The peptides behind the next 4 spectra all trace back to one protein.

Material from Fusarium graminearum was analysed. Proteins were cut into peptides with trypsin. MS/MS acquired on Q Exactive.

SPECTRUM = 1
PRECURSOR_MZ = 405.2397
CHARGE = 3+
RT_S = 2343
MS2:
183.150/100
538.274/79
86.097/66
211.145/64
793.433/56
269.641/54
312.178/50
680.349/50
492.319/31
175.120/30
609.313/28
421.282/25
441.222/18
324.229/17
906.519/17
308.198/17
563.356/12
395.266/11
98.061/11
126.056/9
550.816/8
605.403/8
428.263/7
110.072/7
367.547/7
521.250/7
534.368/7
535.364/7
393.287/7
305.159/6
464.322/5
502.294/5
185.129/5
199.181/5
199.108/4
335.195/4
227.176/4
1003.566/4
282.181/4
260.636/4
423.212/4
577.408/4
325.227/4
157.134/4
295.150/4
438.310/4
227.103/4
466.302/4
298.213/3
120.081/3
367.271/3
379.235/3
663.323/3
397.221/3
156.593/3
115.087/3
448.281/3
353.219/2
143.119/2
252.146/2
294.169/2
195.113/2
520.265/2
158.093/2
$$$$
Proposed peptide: LPPLLAAPEHR
Assignment confidence: confident, 99%
Peak annotations: 175.12 y1; 312.18 y2; 156.59 y2 2+; 441.22 y3; 538.27 y4; 269.64 y4 2+; 609.31 y5; 305.16 y5 2+; 680.35 y6; 793.43 y7; 397.22 y7 2+; 906.52 y8; 1003.57 y9; 502.29 y9 2+; 335.20 y9 3+; 550.82 y10 2+; 367.55 y10 3+; 211.15 b2; 308.20 b3; 421.28 b4; 534.37 b5; 605.40 b6; 158.09 y1-NH3; 294.17 y2-H2O; 295.15 y2-NH3; 423.21 y3-H2O; 520.27 y4-H2O; 521.25 y4-NH3; 260.64 y4-H2O 2+; 663.32 y6-NH3; 183.15 a2; 393.29 a4; 577.41 a6; 157.13 LA-CO internal; 185.13 LA internal; 195.11 PP internal; 199.11 PE-CO internal; 199.18 LL-CO internal; 227.10 PE internal; 227.18 LL internal; 298.21 LLA internal; 324.23 PLL internal; 353.22 LAAP internal; 395.27 PLLA internal; 466.30 PLLAA internal; 492.32 PPLLA internal; 563.36 PPLLAA internal; 86.10 imm(L/I); 110.07 imm(H)

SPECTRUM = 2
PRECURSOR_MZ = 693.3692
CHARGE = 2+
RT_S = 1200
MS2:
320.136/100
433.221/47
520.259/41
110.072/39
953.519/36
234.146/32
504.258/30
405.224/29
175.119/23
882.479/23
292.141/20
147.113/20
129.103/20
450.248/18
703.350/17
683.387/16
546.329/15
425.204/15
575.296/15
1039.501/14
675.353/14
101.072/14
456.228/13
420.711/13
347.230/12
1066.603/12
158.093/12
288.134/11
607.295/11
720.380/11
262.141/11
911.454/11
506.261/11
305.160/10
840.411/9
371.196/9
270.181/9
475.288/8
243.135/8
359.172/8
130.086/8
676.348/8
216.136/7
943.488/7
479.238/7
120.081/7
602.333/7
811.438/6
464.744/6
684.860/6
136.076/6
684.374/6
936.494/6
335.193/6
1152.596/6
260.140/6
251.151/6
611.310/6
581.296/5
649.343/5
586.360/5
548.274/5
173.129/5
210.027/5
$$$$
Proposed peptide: (-17.03)-QAHLAAQHAQISK
Assignment confidence: confident, 99%
Peak annotations: 147.11 y1; 234.15 y2; 347.23 y3; 475.29 y4; 546.33 y5; 683.39 y6; 811.44 y7; 882.48 y8; 953.52 y9; 1066.60 y10; 602.33 y11 2+; 320.14 b3; 433.22 b4; 504.26 b5; 575.30 b6; 703.35 b7; 840.41 b8; 420.71 b8 2+; 911.45 b9; 456.23 b9 2+; 1039.50 b10; 520.26 b10 2+; 1152.60 b11; 129.10 y1-H2O; 130.09 y1-NH3; 216.14 y2-H2O; 936.49 y9-NH3; 611.31 b12-H2O 2+; 292.14 a3; 405.22 a4; 684.86 precursor-NH3 2+; 251.15 HL internal; 450.25 HAQI internal; 101.07 imm(Q); 110.07 imm(H)

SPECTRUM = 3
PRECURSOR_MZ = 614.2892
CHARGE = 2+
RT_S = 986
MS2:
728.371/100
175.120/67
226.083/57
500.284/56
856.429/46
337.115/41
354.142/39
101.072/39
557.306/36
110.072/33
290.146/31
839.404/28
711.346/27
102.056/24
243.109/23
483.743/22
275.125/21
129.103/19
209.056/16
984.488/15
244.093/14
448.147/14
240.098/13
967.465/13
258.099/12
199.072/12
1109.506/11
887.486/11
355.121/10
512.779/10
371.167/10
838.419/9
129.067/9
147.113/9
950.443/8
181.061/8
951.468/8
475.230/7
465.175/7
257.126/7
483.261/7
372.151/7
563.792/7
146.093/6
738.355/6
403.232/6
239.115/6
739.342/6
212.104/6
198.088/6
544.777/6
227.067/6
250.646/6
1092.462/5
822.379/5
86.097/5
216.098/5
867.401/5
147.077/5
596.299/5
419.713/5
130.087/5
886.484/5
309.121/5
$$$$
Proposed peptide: ENQQNGGPLDR
Assignment confidence: confident, 99%
Peak annotations: 175.12 y1; 290.15 y2; 403.23 y3; 500.28 y4; 557.31 y5; 728.37 y7; 856.43 y8; 984.49 y9; 244.09 b2; 372.15 b3; 483.26 y4-NH3; 711.35 y7-NH3; 838.42 y8-H2O; 839.40 y8-NH3; 419.71 y8-H2O 2+; 967.47 y9-NH3; 483.74 y9-H2O 2+; 226.08 b2-H2O; 227.07 b2-NH3; 354.14 b3-H2O; 102.06 a1; 216.10 a2; 212.10 GGP internal; 243.11 NQ internal; 257.13 QQ internal; 371.17 NQQ internal; 86.10 imm(L/I); 101.07 imm(Q)

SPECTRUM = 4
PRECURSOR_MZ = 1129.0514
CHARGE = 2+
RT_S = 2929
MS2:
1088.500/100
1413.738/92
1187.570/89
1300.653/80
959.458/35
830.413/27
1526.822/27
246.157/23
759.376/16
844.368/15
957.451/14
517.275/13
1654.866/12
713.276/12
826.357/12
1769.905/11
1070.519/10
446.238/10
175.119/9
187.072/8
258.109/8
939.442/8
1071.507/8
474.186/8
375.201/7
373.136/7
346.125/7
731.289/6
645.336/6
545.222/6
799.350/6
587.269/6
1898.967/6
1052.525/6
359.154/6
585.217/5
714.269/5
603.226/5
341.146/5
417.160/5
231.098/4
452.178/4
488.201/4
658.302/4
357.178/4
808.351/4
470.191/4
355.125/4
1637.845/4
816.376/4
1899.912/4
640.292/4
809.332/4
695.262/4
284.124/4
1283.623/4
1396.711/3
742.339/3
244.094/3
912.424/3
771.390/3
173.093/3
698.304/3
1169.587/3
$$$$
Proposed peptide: GEATEDQILLVEEANQAAEAR
Assignment confidence: confident, 99%
Peak annotations: 175.12 y1; 246.16 y2; 375.20 y3; 446.24 y4; 517.28 y5; 645.34 y6; 759.38 y7; 830.41 y8; 959.46 y9; 1088.50 y10; 1187.57 y11; 1300.65 y12; 1413.74 y13; 1526.82 y14; 1654.87 y15; 1769.91 y16; 1898.97 y17; 187.07 b2; 258.11 b3; 359.15 b4; 488.20 b5; 603.23 b6; 731.29 b7; 844.37 b8; 957.45 b9; 1283.62 y12-NH3; 1396.71 y13-NH3; 1637.85 y15-NH3; 341.15 b4-H2O; 470.19 b5-H2O; 585.22 b6-H2O; 713.28 b7-H2O; 714.27 b7-NH3; 826.36 b8-H2O; 939.44 b9-H2O; 1052.53 b10-H2O; 816.38 a8; 173.09 AT internal; 231.10 TE internal; 244.09 DQ internal; 346.13 TED internal; 355.13 EDQ-H2O internal; 357.18 DQI internal; 373.14 EDQ internal; 417.16 ATED internal; 474.19 TEDQ internal

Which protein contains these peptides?
Cytochrome oxidase c assembly domain-containing protein (FUG_LOCUS831, A0A4U9F0P1, Gibberella zeae).

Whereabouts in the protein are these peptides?
QAHLAAQHAQISK (48-60), GEATEDQILLVEEANQAAEAR (134-154), LPPLLAAPEHR (158-168), ENQQNGGPLDR (249-259).

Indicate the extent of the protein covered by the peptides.
20% of the protein: 56 of 278 residues.